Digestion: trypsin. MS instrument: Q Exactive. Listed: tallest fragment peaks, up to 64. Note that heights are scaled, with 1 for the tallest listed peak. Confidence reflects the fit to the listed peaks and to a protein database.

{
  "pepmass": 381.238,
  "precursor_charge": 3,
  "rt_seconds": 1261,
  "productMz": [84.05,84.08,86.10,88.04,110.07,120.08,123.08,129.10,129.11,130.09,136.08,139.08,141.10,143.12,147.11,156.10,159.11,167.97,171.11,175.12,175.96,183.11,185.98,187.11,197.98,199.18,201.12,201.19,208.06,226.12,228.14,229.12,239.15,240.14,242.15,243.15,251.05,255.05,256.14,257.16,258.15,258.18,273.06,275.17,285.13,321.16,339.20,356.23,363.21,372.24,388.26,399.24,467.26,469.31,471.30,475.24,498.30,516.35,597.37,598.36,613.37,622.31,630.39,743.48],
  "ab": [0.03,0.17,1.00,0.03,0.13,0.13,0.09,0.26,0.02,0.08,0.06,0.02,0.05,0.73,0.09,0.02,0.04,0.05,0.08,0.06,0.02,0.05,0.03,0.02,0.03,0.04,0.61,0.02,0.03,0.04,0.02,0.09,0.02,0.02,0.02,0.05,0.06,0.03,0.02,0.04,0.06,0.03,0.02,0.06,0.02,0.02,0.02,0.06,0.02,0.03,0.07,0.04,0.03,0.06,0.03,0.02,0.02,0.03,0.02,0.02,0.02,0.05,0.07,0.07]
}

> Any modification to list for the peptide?
The answer is no.

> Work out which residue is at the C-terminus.
K, that is, lysine.

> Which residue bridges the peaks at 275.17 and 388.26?
Peak-to-peak difference 113.09; matches leucine or isoleucine (L/I), residue mass 113.08.

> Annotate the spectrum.
ion	m/z
y1	147.11
y2	275.17
y3	388.26
y4	516.35
y5	630.39
y6	743.48
y6 2+	372.24
b2	171.11
b9 2+	498.30
y1-H2O	129.10
y1-NH3	130.09
y2-H2O	257.16
y5-NH3	613.37
a2	143.12
a3	258.15
internal LD-CO	201.12
internal LN	228.14
internal LD	229.12
internal IQ	242.15
internal NK	243.15
internal LNK	356.23
internal ILNK	469.31
imm. Q-NH3	84.05
imm. K-NH3	84.08
imm. L/I	86.10
imm. D	88.04

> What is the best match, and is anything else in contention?
GLDILNKIQK, probability 0.99

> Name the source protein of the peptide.
TRAM domain-containing protein (NITMOv2_3471, A0A0K2GFY0), residues 189 to 198.

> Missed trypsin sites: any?
1, C-terminal to K7.

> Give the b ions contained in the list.
b2 and b9.

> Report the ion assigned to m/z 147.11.
m/z 147.11 = y1; the last residue (K), charge 1+.